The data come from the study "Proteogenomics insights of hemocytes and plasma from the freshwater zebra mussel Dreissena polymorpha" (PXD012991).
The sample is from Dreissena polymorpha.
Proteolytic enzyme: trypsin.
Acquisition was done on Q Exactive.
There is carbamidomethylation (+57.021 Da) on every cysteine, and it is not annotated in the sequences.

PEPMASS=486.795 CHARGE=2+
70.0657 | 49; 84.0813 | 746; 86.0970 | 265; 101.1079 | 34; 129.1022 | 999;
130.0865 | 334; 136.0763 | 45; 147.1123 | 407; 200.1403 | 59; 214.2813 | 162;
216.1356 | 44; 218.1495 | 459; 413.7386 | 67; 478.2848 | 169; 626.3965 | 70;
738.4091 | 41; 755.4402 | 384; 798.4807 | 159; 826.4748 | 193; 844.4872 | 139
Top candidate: KAK[+43.0058]EALAAK
Est. probability: 90%
Not ruled out: none in contention
PTMs: carbamylation on K3; Elemental formula: C42H77N13O13; Monoisotopic mass: 971.5764 Da; Bonds covered: 4 of 8; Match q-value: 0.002; Organism: Dreissena polymorpha; Neutral mass: 971.575 Da; Order taken from the database: K3-A7
Fragment annotation:
70.0657 | 49 [?]; 84.0813 | 746 [imm(K-NH3)]; 86.0970 | 265 [imm(L/I)]; 101.1079 | 34 [a1]; 129.1022 | 999 [y1-H2O];
130.0865 | 334 [y1-NH3]; 136.0763 | 45 [?]; 147.1123 | 407 [y1]; 200.1403 | 59 [b2]; 214.2813 | 162 [?];
216.1356 | 44 [?]; 218.1495 | 459 [y2]; 413.7386 | 67 [b8++]; 478.2848 | 169 [precursor-NH3++]; 626.3965 | 70 [?];
738.4091 | 41 [b7-NH3]; 755.4402 | 384 [b7]; 798.4807 | 159 [a8]; 826.4748 | 193 [b8]; 844.4872 | 139 [y8]